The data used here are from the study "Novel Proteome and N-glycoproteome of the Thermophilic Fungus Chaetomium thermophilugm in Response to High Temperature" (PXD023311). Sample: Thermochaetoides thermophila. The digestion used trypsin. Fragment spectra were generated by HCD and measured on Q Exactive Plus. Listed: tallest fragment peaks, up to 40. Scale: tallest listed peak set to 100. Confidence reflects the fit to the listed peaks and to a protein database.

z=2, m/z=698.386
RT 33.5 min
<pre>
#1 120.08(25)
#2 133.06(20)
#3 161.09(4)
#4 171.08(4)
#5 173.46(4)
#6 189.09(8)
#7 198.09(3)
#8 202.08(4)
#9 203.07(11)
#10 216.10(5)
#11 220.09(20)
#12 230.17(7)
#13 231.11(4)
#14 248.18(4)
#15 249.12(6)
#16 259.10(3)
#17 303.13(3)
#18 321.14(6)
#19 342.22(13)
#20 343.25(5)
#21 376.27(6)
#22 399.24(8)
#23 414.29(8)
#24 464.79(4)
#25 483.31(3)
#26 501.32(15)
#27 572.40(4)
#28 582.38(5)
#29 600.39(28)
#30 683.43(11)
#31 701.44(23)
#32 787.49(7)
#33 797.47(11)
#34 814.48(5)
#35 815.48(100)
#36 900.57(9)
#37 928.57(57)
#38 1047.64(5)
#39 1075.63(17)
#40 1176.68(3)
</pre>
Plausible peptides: {"(tmt)-LASVTNLFTSN": "very strong, 99%"}
Modified residues: a TMT 6/10/11-plex tag on the N-terminus; Calculated monoisotopic mass: 1394.7608 Da; Share of listed intensity explained: 90%; Organism: Chaetomium thermophilum; Observed mass: 1394.757 Da
Fragment annotation:
| m/z | ion |
|---|---|
| 815.48 | b6 |
| 928.57 | b7 |
| 600.39 | b4 |
| 120.08 | imm F |
| 701.44 | b5 |
| 220.09 | y2 |
| 133.06 | y1 |
| 1075.63 | b8 |
| 501.32 | b3 |
| 797.47 | b6-H2O |
| 203.07 | y2-NH3 |
| 683.43 | b5-H2O |
| 900.57 | a7 |
| 414.29 | b2 |
| 189.09 | internal TS |
| 787.49 | a6 |
| 230.17 | cleaved tag |
| 321.14 | y3 |
| 249.12 | internal FT |
| 1047.64 | a8 |
| 216.10 | internal TN |
| 343.25 | b1 |
| 582.38 | b4-H2O |
| 161.09 | internal TS-CO |
| 171.08 | internal TS-H2O |
| 572.40 | a4 |
| 231.11 | internal FT-H2O |
| 202.08 | y2-H2O |
| 1176.68 | b9 |
| 483.31 | b3-H2O |
| 303.13 | y3-H2O |
| 198.09 | internal TN-H2O |